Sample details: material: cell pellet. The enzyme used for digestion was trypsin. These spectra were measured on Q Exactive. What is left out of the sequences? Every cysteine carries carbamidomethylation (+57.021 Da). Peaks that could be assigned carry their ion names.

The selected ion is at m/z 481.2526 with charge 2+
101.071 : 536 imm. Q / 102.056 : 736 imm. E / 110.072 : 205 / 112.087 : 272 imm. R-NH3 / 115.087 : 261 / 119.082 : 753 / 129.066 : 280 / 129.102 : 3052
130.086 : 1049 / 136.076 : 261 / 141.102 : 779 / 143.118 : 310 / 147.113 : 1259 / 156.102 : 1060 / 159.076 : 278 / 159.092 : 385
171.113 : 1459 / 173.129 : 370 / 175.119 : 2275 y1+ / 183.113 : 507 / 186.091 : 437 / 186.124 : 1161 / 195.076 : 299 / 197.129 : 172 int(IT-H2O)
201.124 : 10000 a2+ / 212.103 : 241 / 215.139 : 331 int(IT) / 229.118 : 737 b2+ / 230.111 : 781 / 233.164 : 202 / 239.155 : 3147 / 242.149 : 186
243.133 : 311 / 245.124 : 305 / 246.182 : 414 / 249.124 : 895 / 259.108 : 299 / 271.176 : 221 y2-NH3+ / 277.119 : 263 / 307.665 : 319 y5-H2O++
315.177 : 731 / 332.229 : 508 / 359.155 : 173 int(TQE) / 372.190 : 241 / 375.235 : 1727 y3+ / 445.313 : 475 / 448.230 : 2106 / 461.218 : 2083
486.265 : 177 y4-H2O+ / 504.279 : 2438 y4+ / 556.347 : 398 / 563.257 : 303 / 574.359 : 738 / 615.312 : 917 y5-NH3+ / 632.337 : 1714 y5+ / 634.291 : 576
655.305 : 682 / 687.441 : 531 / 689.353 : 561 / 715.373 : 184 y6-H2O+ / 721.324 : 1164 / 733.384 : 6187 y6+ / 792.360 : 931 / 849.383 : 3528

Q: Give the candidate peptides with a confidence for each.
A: DITQESLR
Certainty: 99%
Likely interfering peptide: IGASADWSR (2+), giving 171.113: b2+, 242.149: b3+, 448.230: y3+, 563.257: y4+, 634.291: y5+, 721.324: y6+, 792.360: y7+, 849.383: y8+